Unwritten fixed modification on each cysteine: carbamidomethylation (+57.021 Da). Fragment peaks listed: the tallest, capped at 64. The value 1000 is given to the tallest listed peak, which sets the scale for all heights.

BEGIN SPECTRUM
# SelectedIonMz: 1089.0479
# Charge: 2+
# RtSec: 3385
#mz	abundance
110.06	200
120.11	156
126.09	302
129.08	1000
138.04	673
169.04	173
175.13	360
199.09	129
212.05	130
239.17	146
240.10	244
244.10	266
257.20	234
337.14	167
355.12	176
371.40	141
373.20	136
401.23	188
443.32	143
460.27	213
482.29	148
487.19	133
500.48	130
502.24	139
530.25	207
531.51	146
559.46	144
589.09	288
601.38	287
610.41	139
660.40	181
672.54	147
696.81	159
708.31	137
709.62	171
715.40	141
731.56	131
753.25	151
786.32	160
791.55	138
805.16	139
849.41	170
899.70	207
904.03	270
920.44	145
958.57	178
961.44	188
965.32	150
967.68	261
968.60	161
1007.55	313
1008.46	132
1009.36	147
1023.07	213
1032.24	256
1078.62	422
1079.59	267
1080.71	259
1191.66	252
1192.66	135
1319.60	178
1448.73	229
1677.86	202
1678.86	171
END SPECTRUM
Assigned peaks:
175.13: y1
244.10: b2
355.12: b3-NH3
443.32: y4-NH3
460.27: y4
482.29: b4-H2O
601.38: b5
660.40: y6
791.55: y7
920.44: y8
958.57: a8
967.68: y17(2+)
1007.55: y9
1008.46: y9 isotope
1078.62: y10
1079.59: y10 isotope
1191.66: y11
1192.66: y11 isotope
1319.60: y12
1448.73: y13
1677.86: y15
1678.86: y15 isotope
Likeliest peptide: DQKKTQEQLASEMAELTAR
Confidence: 0.99
Matched intensity: 36%; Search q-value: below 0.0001; Source protein: Moesin (Msn, P26041); Taxon: Mus musculus; Precursor neutral mass: 2176.081 Da; Residues whose order the peaks leave open: D1-Q2, A14-E15, L16-A18

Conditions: The analysed material came from Mus musculus. Digest: trypsin. Fragment tolerance: 0.5 m/z.